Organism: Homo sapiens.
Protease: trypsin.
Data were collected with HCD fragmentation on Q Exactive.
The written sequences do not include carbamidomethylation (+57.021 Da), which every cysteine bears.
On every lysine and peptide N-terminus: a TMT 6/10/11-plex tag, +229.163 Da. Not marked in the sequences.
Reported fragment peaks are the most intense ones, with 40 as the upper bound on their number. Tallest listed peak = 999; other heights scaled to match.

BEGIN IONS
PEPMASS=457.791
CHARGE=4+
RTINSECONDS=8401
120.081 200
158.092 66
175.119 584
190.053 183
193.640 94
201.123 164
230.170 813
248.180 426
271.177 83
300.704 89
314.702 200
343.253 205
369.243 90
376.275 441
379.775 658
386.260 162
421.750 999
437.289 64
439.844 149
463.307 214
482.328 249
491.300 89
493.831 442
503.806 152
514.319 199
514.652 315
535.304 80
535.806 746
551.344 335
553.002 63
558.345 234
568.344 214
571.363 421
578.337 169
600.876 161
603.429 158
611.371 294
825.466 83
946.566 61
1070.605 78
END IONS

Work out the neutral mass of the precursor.
From (m/z − 1.00728) × 4 we get 1827.135 Da.

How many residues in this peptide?
It contains 11 residues.

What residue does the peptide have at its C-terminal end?
R = arginine.

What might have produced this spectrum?
RLEVDIDIKIR
Estimated probability: 99%

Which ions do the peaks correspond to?
ion	m/z
y1-NH3	158.092
y1	175.119
b1++	193.640
intact tag	230.170
y2-NH3	271.177
b3++	314.702
y4++	379.775
b5++	421.750
y5++	437.289
b2-NH3	482.328
y6++	493.831
b9+++	514.319
b9+++ isotope	514.652
b7++	535.806
y7++	551.344
y8++	600.876
b3-NH3	611.371
b5-NH3	825.466
b7	1070.605